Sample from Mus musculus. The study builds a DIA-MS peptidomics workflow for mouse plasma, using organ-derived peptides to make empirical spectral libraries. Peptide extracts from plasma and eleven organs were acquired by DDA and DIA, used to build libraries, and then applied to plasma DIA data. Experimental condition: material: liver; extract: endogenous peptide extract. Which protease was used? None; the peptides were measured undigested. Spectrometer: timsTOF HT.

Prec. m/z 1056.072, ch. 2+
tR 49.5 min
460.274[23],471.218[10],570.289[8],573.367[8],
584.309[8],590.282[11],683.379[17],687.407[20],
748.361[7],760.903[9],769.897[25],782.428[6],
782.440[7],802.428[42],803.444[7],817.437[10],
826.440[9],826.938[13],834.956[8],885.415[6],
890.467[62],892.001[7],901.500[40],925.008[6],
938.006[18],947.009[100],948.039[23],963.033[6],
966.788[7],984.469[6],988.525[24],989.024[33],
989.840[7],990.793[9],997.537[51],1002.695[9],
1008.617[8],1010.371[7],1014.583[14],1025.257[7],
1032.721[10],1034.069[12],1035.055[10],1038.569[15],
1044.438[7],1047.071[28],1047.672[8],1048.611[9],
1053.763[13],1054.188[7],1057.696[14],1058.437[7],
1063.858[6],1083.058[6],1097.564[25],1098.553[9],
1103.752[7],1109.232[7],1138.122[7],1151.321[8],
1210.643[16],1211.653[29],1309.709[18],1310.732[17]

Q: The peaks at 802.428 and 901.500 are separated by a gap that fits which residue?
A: Observed 99.072, residue mass 99.068, matched to valine (V).

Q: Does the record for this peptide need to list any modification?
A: The answer is no.

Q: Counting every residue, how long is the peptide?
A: 20 amino acid residues.

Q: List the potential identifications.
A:
#1 ESPYITGHVLIVDGGLQLTV (confidence 98%)

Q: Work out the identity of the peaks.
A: 460.274: y4 | 573.367: y5 | 687.407: y7 | 802.428: y8 | 901.500: y9 | 1014.583: y10 | 948.039: y18^2 | 590.282: b5 | 748.361: b7 | 885.415: b8 | 984.469: b9 | 1097.564: b10 | 1210.643: b11 | 1309.709: b12 | 769.897: b15^2 | 826.440: b16^2 | 890.467: b17^2 | 947.009: b18^2 | 997.537: b19^2 | 760.903: b15-H2O^2 | 817.437: b16-H2O^2 | 938.006: b18-H2O^2 | 988.525: b19-H2O^2 | 989.024: b19-NH3^2 | 1047.071: prec-H2O^2 | 826.938: b16^2 isotope

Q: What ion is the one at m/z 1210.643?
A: The signal at m/z 1210.643 is annotated b11: the first 11 residues (ESPYITGHVLI), charge 1+.

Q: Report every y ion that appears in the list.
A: y4, y5, y7, y8, y9, y10 and y18.

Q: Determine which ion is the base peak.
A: m/z 947.009 is identified as b18^2, representing the first 18 residues (ESPYITGHVLIVDGGLQL), charge 2+.

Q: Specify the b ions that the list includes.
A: b5, b7, b8, b9, b10, b11, b12, b15, b16, b17, b18 and b19.